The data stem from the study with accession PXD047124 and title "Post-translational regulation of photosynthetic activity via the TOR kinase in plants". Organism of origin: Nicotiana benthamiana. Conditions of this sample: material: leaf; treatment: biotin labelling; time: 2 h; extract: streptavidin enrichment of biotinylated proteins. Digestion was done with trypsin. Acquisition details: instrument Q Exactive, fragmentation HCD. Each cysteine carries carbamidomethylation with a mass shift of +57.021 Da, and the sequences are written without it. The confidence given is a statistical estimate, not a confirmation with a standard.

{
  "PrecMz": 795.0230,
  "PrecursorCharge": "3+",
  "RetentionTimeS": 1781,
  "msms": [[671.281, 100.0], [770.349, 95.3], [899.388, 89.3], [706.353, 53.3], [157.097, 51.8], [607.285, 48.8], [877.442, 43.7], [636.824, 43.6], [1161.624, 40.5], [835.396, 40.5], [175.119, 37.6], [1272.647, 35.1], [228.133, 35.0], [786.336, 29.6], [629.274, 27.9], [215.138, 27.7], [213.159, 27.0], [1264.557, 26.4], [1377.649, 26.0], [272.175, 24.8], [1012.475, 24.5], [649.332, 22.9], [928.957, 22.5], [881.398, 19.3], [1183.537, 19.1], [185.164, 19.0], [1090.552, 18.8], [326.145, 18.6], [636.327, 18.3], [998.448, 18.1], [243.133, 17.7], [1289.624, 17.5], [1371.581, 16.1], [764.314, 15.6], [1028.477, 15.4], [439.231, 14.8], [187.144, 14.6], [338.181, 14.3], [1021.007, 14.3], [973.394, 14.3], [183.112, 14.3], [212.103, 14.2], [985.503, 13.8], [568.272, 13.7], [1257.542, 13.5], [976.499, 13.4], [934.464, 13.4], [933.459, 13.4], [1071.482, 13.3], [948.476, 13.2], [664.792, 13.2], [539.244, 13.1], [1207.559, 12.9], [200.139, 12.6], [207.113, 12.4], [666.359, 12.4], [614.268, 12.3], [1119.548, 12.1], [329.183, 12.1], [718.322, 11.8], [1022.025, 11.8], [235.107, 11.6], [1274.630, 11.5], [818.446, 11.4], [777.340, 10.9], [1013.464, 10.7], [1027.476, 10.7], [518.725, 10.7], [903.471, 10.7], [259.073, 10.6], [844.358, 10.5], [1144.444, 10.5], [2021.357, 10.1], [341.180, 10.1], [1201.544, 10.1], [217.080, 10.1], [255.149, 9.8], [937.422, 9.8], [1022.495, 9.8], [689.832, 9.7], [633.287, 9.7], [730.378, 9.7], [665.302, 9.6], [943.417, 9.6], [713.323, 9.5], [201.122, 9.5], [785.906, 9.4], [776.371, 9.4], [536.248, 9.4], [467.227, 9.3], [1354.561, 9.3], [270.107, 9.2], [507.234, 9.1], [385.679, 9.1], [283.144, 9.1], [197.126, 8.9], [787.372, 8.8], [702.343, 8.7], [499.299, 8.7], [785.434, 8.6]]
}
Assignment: GVAPNNIEM(+15.99)EEGNLEVGM(+15.99)EYR
Confidence in the match: 99%
Precursor error: +0.2 ppm; Share of listed intensity explained: 44%
Peaks accounted for: b2 (157.097), y1 (175.119), a3 (200.139), b3 (228.133), int(PNN) (326.145), y2 (338.181), y6(2+) (385.679), b5 (439.231), y3 (467.227), b6-NH3 (536.248), int(PNNIE) (568.272), y5-CH4SO (607.285), y4 (614.268), b7-NH3 (649.332), b7 (666.359), y5 (671.281), y6-CH4SO (706.353), y6 (770.349), y7-CH4SO (835.396), y7-H2O (881.398), y7 (899.388), y8-CH4SO (948.476), y8 (1012.475), b10 (1071.482), y10-CH4SO (1119.548), y10 (1183.537), b12 (1257.542), b13-NH3 (1354.561), b13 (1371.581)